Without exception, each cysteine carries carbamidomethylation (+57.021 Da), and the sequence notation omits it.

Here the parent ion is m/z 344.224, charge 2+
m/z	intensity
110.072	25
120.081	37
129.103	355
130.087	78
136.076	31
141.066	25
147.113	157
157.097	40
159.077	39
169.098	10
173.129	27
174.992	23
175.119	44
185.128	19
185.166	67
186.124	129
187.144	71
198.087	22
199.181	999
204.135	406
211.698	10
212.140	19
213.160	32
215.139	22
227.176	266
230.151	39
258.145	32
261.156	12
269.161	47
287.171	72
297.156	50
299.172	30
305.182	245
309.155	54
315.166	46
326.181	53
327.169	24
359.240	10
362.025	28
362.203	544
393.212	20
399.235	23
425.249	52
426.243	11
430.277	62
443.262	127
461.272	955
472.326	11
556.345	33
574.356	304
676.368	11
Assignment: LLVGTGK [secure, 99%]
Elemental formula: C31H58N8O9 | Theoretical neutral mass: 686.4327 Da | Species: Clostridioides difficile
Peaks accounted for:
147.113: y1
204.135: y2
305.182: y3
362.203: y4
461.272: y5
574.356: y6
227.176: b2
129.103: y1-H2O
130.087: y1-NH3
186.124: y2-H2O
287.171: y3-H2O
443.262: y5-H2O
556.345: y6-H2O
199.181: a2
141.066: int(GT-H2O)
157.097: int(VG)
159.077: int(GT)
185.166: int(LV-CO)
213.160: int(LV)
258.145: int(VGT)
315.166: int(VGTG)

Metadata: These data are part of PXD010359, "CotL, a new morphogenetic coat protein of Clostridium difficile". Species of origin: Clostridioides difficile 630. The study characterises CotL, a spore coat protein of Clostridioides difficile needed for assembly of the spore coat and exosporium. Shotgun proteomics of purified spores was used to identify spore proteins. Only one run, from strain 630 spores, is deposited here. Conditions of this sample: strain: 630; material: spores; extract: total spore proteins, urea 8 M. Digest: trypsin. Instrument: Q Exactive HF; fragmentation: HCD.